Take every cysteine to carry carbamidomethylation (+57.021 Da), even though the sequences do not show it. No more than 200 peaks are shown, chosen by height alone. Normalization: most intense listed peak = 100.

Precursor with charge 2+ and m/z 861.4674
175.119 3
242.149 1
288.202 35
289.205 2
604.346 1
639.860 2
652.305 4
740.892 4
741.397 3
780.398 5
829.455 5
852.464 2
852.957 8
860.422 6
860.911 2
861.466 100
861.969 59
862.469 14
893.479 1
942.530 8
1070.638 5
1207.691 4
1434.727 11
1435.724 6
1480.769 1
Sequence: LQSDAHKINQALDIR
Chance of being right: 99%
Mods: none; Monoisotopic mass: 1720.9220 Da; Precursor error: -1.0 ppm; Share of listed intensity explained: 97%; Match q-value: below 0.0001; From protein: Agglutination protein (tolC, Q88EE6); Precursor neutral mass: 1720.920 Da; Residues the ladder does not order: L1-Q2, S3-D4, N9-D13
What each peak is: 175.119 is y1 | 242.149 is b2 | 288.202 is y2 | 289.205 is y2 iso1 | 604.346 is y10^2 | 639.860 is y11^2 | 652.305 is b6 | 740.892 is y13^2 | 741.397 is y13^2 iso1 | 780.398 is b7 | 829.455 is y7 | 852.464 is p-18^2 | 852.957 is p-17^2 | 861.466 is p^2 | 861.969 is p^2 iso1 | 862.469 is p^2 iso2 | 893.479 is b8 | 942.530 is y8 | 1070.638 is y9 | 1207.691 is y10 | 1434.727 is b13 | 1435.724 is b13 iso1 | 1480.769 is y13

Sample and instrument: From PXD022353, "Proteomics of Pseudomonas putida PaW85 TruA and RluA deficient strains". The sample analysed here came from Pseudomonas putida KT2440. Experimental condition: strain: PaW85 (KT2440 isogenic); material: whole cells; genotype: truA deletion; medium: M9 glucose + casamino acids; time: mid-log phase. Proteins were proteolysed with trypsin. Source instrument: LTQ Orbitrap XL.